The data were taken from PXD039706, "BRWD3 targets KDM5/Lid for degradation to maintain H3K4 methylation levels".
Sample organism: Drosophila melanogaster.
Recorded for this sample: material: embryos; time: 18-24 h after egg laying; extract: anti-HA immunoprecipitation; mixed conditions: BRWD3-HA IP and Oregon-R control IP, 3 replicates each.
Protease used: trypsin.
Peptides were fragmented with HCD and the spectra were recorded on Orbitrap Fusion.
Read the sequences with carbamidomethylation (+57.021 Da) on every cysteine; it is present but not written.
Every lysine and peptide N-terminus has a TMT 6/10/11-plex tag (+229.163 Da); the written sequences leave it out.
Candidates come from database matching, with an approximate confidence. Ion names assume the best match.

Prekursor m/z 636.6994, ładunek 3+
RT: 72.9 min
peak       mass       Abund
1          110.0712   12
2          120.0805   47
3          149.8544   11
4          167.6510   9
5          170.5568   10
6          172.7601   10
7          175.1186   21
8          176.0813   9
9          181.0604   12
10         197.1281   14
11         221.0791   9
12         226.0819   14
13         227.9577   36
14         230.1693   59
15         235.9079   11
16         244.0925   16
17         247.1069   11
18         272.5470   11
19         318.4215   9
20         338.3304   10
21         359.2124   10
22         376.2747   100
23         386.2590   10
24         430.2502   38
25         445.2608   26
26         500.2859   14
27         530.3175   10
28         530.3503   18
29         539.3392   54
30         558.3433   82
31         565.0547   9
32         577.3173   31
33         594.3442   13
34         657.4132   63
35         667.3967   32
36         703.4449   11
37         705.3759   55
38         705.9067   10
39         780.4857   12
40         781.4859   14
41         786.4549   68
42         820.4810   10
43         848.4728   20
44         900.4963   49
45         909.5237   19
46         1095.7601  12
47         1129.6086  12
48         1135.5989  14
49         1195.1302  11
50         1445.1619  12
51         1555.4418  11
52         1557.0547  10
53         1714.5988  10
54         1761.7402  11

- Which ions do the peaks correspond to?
  m/z 376.2747: y1 +K
m/z 539.3392: y2 +Y
m/z 667.3967: y3 +Q
m/z 780.4857: y4 +I
m/z 909.5237: y5 +E
m/z 445.2608: b3 +AGS
m/z 558.3433: b4 +L
m/z 657.4132: b5 +V
m/z 786.4549: b6 +E
m/z 900.4963: b7 +N
m/z 530.3503: a4
m/z 226.0819: int. EN-H2O
m/z 244.0925: int. EN
m/z 230.1693: whole tag

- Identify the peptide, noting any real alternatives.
  1. AGSLVENVEIQYK, 99%

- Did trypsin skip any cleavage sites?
  Zero.